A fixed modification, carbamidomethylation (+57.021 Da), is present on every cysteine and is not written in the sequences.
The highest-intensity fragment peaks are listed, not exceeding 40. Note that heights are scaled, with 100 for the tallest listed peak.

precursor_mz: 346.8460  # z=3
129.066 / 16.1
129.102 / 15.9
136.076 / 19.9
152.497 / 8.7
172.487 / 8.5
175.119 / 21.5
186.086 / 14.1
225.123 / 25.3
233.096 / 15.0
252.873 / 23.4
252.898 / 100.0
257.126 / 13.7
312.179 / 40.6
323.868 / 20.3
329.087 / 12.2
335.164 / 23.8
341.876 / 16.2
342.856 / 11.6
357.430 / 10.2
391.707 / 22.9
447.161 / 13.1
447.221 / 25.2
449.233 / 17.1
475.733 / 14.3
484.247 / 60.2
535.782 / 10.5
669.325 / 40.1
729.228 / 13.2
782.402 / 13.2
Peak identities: 175.12 = y1; 312.18 = y2; 449.23 = y3; 225.12 = y3++; 669.33 = y5; 335.16 = y5++; 782.40 = y6; 391.71 = y6++; 484.25 = y8++; 129.07 = b2; 257.13 = b3; 447.22 = y7-NH3++; 475.73 = y8-NH3++; 186.09 = internal-GQ; 136.08 = Y immonium
Match: AGQLGYHHR (confidence 0.99)
Matched intensity: 57%
Bond coverage: 7 of 8
Precursor neutral mass: 1037.516 Da
Order not shown by the fragments: G5-Y6

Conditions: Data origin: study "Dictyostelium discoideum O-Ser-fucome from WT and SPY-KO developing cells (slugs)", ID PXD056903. The sample material stems from Dictyostelium discoideum. Peptides were produced with trypsin as the protease. The peptide ions were fragmented by HCD; the mass spectrometer was Q Exactive Plus.